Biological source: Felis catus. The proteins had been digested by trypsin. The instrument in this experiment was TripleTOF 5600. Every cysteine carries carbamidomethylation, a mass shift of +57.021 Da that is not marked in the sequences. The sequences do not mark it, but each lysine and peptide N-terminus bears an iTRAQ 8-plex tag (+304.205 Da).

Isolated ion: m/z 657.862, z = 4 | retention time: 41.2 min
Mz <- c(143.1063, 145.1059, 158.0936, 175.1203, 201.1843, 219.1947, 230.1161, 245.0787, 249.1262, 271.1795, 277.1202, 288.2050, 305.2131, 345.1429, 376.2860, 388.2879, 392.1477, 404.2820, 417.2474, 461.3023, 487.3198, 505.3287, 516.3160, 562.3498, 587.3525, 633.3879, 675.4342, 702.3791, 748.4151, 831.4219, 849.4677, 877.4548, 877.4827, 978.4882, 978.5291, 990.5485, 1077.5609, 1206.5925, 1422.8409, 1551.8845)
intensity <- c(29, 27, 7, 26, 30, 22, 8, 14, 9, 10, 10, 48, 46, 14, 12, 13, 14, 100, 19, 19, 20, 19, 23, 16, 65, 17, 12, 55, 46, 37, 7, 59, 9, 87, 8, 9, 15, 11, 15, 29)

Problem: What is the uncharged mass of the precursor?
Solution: Taking the proton mass 1.00728 off the m/z and then multiplying by 4 gives 2627.419 Da.

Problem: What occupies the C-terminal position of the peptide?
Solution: Arginine (R).

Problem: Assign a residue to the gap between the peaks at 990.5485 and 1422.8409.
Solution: The gap is 432.2924, which matches lysine (K) with an iTRAQ 8-plex tag, residue mass 432.3003.

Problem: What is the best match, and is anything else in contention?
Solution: VTQDELKEVFEDAVEIR
Chance of being right: 99%

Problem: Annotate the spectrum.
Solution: {"158.0936": "y1-NH3", "175.1203": "y1", "230.1161": "internal-TQ", "245.0787": "internal-DE", "249.1262": "internal-FE-CO", "271.1795": "y2-NH3", "277.1202": "internal-FE", "288.2050": "y2", "305.2131": "whole tag", "345.1429": "internal-TQD", "376.2860": "a1", "392.1477": "internal-FED", "404.2820": "b1", "417.2474": "y3", "487.3198": "b2-H2O", "505.3287": "b2", "516.3160": "y4", "562.3498": "internal-KE", "587.3525": "y5", "633.3879": "b3", "675.4342": "internal-ELK", "702.3791": "y6", "748.4151": "b4", "831.4219": "y7", "849.4677": "a5", "877.4548": "b5", "978.4882": "y8", "990.5485": "b6", "1077.5609": "y9", "1206.5925": "y10", "1422.8409": "b7", "1551.8845": "b8"}

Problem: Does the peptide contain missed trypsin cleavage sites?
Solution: Total missed: 1 (after K7).

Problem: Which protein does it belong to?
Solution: Nucleolin (NCL, A0ABI7ZIZ4), residues 448 to 464.